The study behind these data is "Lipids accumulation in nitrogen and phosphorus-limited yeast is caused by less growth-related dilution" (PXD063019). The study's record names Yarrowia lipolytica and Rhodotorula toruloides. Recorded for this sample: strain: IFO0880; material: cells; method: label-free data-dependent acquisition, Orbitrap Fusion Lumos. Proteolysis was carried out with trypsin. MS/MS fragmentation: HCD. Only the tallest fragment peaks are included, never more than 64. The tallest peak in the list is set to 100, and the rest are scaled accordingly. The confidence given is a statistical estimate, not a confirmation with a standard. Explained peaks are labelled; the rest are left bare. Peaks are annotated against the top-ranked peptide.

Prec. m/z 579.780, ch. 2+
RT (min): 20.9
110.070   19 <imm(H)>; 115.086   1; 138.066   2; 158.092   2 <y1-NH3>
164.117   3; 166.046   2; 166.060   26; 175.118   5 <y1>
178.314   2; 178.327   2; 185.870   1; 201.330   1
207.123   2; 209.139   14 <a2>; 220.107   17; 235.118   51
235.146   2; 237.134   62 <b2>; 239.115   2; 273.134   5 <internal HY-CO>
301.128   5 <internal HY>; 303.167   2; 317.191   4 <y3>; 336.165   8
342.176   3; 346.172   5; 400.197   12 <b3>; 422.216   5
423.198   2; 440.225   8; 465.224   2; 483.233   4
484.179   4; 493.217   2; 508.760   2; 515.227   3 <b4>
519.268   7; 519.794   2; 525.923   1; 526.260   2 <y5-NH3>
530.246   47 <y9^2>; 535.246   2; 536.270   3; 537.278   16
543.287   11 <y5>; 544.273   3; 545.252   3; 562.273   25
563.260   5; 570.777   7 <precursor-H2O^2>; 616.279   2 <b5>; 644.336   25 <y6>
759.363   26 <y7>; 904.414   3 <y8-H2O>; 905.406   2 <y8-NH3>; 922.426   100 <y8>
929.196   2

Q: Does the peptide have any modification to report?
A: None to report.

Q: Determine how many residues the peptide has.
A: The peptide is 10 residues long.

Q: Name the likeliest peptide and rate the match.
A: VHYDTPEAAR
Estimated confidence: 0.99

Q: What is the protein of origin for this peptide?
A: Polyadenylate-binding protein (Rt10032_c11g4645, A0A511KJR3, Rhodotorula toruloides), residues 206 to 215 (other genes whose proteins hold it: 3).

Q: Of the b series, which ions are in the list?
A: b2, b3, b4 and b5.

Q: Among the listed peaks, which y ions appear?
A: y1, y3, y5, y6, y7, y8 and y9.